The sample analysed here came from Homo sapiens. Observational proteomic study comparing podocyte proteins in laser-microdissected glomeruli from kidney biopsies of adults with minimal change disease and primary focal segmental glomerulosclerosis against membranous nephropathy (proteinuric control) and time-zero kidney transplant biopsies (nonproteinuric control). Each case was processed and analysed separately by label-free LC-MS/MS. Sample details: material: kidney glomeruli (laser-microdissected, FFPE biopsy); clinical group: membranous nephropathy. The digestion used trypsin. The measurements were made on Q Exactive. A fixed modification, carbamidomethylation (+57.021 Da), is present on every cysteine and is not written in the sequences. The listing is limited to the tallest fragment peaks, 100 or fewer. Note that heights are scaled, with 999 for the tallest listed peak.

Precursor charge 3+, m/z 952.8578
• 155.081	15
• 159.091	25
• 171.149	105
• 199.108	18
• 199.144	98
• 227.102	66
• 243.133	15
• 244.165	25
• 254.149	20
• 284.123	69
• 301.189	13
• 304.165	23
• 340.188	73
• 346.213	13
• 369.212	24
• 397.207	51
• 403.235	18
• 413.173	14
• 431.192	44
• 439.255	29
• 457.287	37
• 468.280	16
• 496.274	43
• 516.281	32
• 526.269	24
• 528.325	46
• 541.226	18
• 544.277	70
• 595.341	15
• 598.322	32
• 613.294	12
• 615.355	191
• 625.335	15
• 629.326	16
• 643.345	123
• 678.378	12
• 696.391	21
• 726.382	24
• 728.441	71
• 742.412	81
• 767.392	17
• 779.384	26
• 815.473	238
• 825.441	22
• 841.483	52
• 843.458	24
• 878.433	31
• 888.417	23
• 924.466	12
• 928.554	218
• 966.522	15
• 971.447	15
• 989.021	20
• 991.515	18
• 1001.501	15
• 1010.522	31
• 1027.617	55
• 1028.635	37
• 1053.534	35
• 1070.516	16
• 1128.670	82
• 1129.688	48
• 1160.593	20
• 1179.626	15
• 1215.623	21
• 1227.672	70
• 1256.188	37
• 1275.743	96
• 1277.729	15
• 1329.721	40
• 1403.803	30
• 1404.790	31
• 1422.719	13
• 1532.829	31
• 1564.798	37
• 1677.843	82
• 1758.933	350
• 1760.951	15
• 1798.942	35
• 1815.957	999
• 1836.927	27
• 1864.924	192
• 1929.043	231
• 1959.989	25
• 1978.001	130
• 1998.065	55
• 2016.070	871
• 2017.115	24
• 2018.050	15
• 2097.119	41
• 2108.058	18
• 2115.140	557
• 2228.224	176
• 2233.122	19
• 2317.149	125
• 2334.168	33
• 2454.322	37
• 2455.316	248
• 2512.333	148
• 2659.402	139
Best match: VVFGPELVSLGPEEQFTVLSLSAGRPK (high)
Modified residues: none; Theoretical neutral mass: 2855.5433 Da; Bonds covered: 21 of 26; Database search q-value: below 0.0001; From protein: Major vault protein (MVP, Q14764); Position in protein: 480-506; Residues whose order the peaks leave open: P5-E6, P12-E13, G24-R25, P26-K27
Explained peaks:
y17: 1815.957
y19: 2016.070
y20: 2115.140
y16: 1758.933
y8: 815.473
y18: 1929.043
y9: 928.554
y6: 615.355
y21: 2228.224
a2: 171.149
b2: 199.144
y12: 1275.743
y11: 1128.670
b7: 742.412
int. PEL: 340.188
y7: 728.441
y23++: 1227.672
int. GPE: 284.123
int. PE: 227.102
y10: 1027.617
y19-H2O: 1998.065
b8: 841.483
int. GPEL: 397.207
y5: 528.325
int. FGPE: 431.192
y20-H2O: 2097.119
y25++: 1329.721
y23: 2454.322
y4: 457.287
b15-NH3: 1564.798
y17-NH3: 1798.942
y14: 1532.829
y13: 1403.803
int. PELV: 439.255
y2: 244.165
int. VFG: 304.165
b4: 403.235
int. PE-CO: 199.108
b6: 629.326
int. GP: 155.081
int. EL: 243.133
b3: 346.213